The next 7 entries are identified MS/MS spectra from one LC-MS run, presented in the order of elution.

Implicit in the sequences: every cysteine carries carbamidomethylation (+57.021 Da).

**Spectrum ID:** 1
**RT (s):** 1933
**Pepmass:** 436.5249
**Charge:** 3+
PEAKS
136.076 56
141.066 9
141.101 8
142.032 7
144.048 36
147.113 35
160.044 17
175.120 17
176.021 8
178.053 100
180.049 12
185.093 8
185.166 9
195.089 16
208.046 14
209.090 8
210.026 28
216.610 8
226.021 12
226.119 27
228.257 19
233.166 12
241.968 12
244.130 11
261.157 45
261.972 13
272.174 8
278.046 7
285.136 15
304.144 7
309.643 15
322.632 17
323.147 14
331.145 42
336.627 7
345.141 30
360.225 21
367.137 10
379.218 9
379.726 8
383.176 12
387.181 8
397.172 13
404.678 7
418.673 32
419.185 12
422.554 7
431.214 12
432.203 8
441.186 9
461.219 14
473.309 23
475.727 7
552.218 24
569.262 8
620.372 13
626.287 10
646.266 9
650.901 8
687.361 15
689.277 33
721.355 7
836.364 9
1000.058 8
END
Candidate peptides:
1) YQAGDFGHCPR [90%]
Theoretical neutral mass: 1306.5513 Da
Share of listed intensity explained: 12%
Ion assignments:
imm Y	136.076
y1	175.120
y4(2+)	285.136
y5	626.287
y3	432.203
y4	569.262
y6(2+)	387.181
y2	272.174

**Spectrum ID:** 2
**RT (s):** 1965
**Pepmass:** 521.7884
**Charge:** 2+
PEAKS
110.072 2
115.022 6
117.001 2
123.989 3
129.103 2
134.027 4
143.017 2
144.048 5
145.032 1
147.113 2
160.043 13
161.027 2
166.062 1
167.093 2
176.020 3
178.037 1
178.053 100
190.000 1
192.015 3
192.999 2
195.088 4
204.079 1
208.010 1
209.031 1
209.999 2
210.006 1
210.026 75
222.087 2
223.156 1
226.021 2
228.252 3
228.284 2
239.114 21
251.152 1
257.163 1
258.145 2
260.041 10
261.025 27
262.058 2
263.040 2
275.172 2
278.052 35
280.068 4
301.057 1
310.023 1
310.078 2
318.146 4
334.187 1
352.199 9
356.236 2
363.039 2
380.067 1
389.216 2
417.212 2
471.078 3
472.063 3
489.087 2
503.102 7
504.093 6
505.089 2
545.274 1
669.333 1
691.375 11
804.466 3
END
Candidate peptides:
1) THLPGYVQK [90%]
Theoretical neutral mass: 1041.5607 Da
Share of listed intensity explained: 13%
Ion assignments:
b2	239.114
y6	691.375
b3	352.199
y7	804.466
y2	275.172
y2-17	258.145
y1-18	129.103
y1	147.113
imm H	110.072
b6	669.333
b3-18	334.187
y2-18	257.163

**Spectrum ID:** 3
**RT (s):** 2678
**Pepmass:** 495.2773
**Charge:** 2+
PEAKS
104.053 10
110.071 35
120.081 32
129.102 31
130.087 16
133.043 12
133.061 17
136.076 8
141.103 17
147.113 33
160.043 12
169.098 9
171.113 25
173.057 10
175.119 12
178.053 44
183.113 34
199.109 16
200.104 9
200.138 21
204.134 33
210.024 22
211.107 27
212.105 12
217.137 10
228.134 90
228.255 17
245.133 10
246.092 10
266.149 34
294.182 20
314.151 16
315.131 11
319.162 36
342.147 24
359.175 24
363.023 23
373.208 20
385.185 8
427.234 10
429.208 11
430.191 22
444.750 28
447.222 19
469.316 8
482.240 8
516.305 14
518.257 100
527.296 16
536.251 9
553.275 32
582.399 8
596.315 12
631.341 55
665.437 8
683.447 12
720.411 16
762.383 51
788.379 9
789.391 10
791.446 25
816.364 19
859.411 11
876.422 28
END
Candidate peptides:
1) TPANQAIFK [99%]
Theoretical neutral mass: 988.5342 Da
Share of listed intensity explained: 17%
Ion assignments:
y1	147.113
imm F	120.081
y1-18	129.102
y8(2+)	444.750
y7	791.446
a2	171.113
y2	294.182
y6	720.411
b2	199.109
y1-17	130.087
Likely also present: LNMLAQDGK (2+), giving y2 204.134, b2 228.134, y3 319.162, b3 359.175, y4 447.222, y5 518.257, y6 631.341, y7 762.383, y8 876.422

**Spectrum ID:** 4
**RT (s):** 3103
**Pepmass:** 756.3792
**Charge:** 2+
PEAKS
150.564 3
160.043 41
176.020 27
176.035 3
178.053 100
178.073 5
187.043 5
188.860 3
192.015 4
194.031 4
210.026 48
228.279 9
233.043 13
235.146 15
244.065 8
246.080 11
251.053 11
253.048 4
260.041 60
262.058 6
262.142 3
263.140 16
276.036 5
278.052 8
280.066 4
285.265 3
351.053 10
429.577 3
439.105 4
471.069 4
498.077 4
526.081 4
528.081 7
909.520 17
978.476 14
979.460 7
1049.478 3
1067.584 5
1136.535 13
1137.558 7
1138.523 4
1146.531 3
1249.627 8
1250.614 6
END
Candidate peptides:
1) VYLSAPSNRFDDK [90%]
Theoretical neutral mass: 1510.7416 Da
Share of listed intensity explained: 14%
Ion assignments:
b2	263.140
a2	235.146
y8	978.476
y10	1136.535
y11	1249.627
b11	1250.614
y2	262.142

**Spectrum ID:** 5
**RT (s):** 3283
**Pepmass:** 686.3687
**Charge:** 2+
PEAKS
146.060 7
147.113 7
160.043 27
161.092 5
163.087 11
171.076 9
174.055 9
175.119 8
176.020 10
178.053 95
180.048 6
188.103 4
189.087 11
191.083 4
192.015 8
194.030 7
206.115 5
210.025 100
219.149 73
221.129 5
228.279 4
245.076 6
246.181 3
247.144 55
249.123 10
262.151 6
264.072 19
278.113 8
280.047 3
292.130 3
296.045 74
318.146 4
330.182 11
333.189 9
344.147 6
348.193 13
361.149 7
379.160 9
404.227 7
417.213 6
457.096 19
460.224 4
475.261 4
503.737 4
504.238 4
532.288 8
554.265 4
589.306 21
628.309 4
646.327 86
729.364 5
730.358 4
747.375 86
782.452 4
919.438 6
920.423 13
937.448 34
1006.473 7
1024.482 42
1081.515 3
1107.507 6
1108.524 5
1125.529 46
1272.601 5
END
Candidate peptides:
1) EDVFVHQSAIVK [90%]
Theoretical neutral mass: 1370.7194 Da
Share of listed intensity explained: 2%
Ion assignments:
y1	147.113
b3	344.147
b2	245.076
y7	782.452
y2	246.181

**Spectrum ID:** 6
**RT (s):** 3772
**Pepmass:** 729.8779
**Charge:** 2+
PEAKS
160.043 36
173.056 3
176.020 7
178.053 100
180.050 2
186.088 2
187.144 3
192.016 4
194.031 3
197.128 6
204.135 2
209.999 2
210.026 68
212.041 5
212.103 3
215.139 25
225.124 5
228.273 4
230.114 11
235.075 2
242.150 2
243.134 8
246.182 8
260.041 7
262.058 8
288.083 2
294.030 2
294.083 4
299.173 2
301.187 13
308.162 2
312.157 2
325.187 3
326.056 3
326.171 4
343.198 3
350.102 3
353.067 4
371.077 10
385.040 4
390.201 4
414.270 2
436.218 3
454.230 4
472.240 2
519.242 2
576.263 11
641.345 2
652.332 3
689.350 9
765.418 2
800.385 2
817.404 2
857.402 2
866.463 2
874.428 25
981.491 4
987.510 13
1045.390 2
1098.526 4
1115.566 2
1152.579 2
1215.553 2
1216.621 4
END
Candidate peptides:
1) ELTQLGQIGENEK [99%]
Theoretical neutral mass: 1457.7362 Da
Share of listed intensity explained: 27%
Ion assignments:
y8	874.428
a2	215.139
y9	987.510
y5	576.263
y6	689.350
b2	243.134
b2-18	225.124
b3-18	326.171
y11	1216.621
y3	390.201
b4-18	454.230
LTQ internal	343.198
LTQ-18 internal	325.187
y8-17	857.402
b8-17	866.463
b4	472.240
y10	1115.566
QLG internal	299.173
y7-17	800.385
y4	519.242
y7	817.404

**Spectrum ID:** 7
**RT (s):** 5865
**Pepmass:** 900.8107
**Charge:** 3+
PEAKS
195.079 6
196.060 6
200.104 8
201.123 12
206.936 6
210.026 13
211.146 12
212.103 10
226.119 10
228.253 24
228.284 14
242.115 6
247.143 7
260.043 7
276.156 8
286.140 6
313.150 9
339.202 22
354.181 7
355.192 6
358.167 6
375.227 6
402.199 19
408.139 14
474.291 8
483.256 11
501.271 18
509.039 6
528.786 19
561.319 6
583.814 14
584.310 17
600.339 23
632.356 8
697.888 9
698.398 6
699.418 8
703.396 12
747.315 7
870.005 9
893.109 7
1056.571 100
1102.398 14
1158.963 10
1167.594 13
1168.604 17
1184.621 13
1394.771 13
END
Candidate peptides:
1) TTQAVVVSLYEDPIQPQQAASVVEK [99%]
Theoretical neutral mass: 2699.4018 Da
Share of listed intensity explained: 70%
Ion assignments:
y10	1056.571
b6	600.339
PIQ internal	339.202
y10(2+)	528.786
b4	402.199
b5	501.271
y11-17(2+)	584.310
y11-17 13C	1168.604
y11-18(2+)	583.814
YED internal	408.139
y13	1394.771
y11	1184.621
y11-17	1167.594
SL internal	201.123
y7	703.396
PI internal	211.146
b5-18	483.256
QP internal	226.119
y13(2+)	697.888
b3-18	313.150
y6	632.356
y4	474.291
QA internal	200.104
y2	276.156
QPQ internal	354.181
y5	561.319
y3	375.227

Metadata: The biological source of the sample is Temnothorax nylanderi. The peptides come from proteins digested with trypsin. Acquisition details: instrument Q Exactive HF, fragmentation HCD.